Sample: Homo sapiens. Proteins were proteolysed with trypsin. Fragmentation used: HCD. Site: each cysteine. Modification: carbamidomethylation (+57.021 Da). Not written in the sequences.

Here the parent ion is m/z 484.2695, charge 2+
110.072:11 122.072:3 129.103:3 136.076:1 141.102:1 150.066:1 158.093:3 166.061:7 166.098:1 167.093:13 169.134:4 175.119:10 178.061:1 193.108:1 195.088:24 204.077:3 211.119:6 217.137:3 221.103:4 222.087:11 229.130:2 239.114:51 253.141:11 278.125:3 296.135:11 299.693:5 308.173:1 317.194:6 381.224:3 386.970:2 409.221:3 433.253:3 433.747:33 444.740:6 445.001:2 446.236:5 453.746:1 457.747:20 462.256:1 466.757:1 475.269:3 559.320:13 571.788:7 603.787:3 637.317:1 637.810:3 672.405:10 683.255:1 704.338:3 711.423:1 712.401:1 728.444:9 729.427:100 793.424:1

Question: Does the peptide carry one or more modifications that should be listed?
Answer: Yes, the peptide carries deamidation on Q6.

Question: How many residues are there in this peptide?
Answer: Length: 9 residues.

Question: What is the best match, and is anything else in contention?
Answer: THGLLQ[Deamidated]AAR
Estimated confidence: 99%

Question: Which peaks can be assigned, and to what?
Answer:
175.119 → y1
317.194 → y3
446.236 → y4
559.320 → y5
672.405 → y6
729.427 → y7
433.747 → y8(2+)
239.114 → b2
296.135 → b3
409.221 → b4
793.424 → b8
158.093 → y1-NH3
229.130 → y2-NH3
712.401 → y7-NH3
221.103 → b2-H2O
278.125 → b3-H2O
211.119 → a2
381.224 → a4
475.269 → prec-H2O(2+)
167.093 → int(HG-CO)
195.088 → int(HG)
308.173 → int(HGL)
110.072 → immonium H

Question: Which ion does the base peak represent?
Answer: For m/z 729.427, the assignment is y7: the last 7 residues (GLLQAAR), charge 1+.